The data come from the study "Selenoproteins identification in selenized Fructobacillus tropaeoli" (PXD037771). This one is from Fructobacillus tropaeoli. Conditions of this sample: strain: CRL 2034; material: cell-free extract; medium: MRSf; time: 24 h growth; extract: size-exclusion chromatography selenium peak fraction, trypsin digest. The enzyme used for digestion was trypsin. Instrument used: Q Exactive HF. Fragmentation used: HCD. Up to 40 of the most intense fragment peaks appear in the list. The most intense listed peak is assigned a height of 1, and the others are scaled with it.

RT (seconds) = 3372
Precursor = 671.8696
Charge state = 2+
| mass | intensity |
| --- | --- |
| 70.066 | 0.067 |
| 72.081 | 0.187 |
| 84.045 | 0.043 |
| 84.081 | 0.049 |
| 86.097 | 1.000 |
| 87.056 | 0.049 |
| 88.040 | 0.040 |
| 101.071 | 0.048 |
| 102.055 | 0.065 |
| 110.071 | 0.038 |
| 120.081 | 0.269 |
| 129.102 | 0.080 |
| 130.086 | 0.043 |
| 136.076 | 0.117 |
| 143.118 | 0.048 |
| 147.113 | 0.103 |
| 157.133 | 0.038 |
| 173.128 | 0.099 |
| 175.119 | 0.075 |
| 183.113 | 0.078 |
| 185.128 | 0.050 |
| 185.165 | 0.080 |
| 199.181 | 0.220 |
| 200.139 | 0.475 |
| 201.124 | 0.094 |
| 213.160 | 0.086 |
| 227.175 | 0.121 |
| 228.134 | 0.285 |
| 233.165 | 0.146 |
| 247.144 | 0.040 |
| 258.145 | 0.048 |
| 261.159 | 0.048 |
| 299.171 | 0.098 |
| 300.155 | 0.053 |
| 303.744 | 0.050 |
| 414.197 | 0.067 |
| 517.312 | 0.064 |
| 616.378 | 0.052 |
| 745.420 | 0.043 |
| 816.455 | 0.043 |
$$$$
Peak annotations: 175.119 (y1) | 517.312 (y4) | 616.378 (y5) | 745.420 (y6) | 816.455 (y7) | 228.134 (b2) | 299.171 (b3) | 414.197 (b4) | 87.056 (a1) | 200.139 (a2) | 157.133 (int LA-CO) | 173.128 (int VT-CO) | 183.113 (int VT-H2O) | 185.128 (int LA) | 201.124 (int VT) | 300.155 (int LAD) | 72.081 (imm. V) | 84.045 (imm. E-H2O) | 86.097 (imm. L/I) | 88.040 (imm. D) | 101.071 (imm. Q) | 102.055 (imm. E)
Ranked matches:
#1 NLADLAEVTQIR, 0.99
Modified residues: none | Chemical formula: C57H99N17O20 | Error: -0.4 ppm | Intensity explained: 65% | Backbone bonds with an ion: 8 of 11 | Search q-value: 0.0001 | Protein match: Transcription-repair-coupling factor (mfd, A0ABM9MTP8) | Residues: 1087-1098 | Organism: Fructobacillus tropaeoli | Precursor neutral mass: 1341.725 Da